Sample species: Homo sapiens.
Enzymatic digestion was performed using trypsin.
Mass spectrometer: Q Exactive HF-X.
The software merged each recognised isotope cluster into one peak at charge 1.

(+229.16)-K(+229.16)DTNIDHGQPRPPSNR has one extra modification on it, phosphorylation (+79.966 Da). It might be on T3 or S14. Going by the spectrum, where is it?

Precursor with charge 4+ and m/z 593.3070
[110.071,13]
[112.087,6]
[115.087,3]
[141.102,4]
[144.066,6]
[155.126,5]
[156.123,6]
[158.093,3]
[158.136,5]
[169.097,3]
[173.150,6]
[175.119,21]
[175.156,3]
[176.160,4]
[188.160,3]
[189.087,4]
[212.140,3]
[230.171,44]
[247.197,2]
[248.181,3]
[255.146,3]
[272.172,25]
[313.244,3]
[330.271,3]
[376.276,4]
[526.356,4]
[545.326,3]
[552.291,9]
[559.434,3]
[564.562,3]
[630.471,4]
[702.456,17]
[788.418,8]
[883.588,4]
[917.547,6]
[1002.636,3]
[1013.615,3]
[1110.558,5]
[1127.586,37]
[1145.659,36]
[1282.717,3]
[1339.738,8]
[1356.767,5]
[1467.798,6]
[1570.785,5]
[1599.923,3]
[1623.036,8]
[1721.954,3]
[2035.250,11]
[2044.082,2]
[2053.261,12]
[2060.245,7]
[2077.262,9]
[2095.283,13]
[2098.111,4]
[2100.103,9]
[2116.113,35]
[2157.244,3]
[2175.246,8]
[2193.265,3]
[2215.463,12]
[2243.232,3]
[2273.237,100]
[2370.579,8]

Supporting ion data: b6 at 1145.659, b8 at 1339.738 and b9 at 1467.798. Fit: S14, not T3. Site: S14. Peptide: (+229.16)-K(+229.16)DTNIDHGQPRPPS(+79.97)NR.

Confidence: very strong
Explained peaks: 110.071: imm. H | 112.087: imm. R-NH3 | 158.093: y1-NH3 | 175.119: y1 | 230.171: whole tag | 552.291: y5-H3PO4 | 559.434: a1 | 702.456: b2 | 917.547: b4 | 1127.586: y10-H3PO4 | 1145.659: b6 | 1282.717: b7 | 1339.738: b8 | 1467.798: b9 | 1570.785: y14-H3PO4 | 2098.111: b15-H3PO4